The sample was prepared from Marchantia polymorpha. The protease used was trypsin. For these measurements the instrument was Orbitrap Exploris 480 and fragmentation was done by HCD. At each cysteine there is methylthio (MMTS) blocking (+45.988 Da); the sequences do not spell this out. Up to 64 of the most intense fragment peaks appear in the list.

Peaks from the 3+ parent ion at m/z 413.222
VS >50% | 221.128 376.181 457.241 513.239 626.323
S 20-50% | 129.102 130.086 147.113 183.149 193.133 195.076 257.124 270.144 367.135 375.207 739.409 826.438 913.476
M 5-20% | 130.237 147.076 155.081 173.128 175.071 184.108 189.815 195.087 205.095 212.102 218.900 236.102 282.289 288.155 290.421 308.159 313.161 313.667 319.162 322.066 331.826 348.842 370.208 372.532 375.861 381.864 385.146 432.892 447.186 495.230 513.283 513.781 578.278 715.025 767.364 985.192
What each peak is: 147.113 (y1 +K) | 319.162 (y3 +GD) | 376.181 (y4 +G) | 513.239 (y5 +H) | 257.124 (y5++) | 626.323 (y6 +L) | 313.667 (y6++) | 739.409 (y7 +L) | 370.208 (y7++) | 826.438 (y8 +S) | 913.476 (y9 +S) | 457.241 (y9++) | 513.781 (y10++ +L) | 375.207 (y11+++ +P) | 212.102 (b2 +NP) | 129.102 (y1-H2O) | 130.086 (y1-NH3) | 495.230 (y5-H2O) | 195.076 (b2-NH3) | 308.159 (b3-NH3) | 184.108 (a2) | 147.076 (internal-SS-CO) | 175.071 (internal-SS) | 195.087 (internal-HG) | 270.144 (internal-LSS-H2O) | 288.155 (internal-LSS) | 367.135 (internal-HGGD)
Candidate: NPLSSLLHGGDK
How sure: almost certain
Elemental formula: C53H88N16O18 | Calculated mass: 1236.6463 Da | Neutral mass: 1236.644 Da | Order not shown by the fragments: G10-D11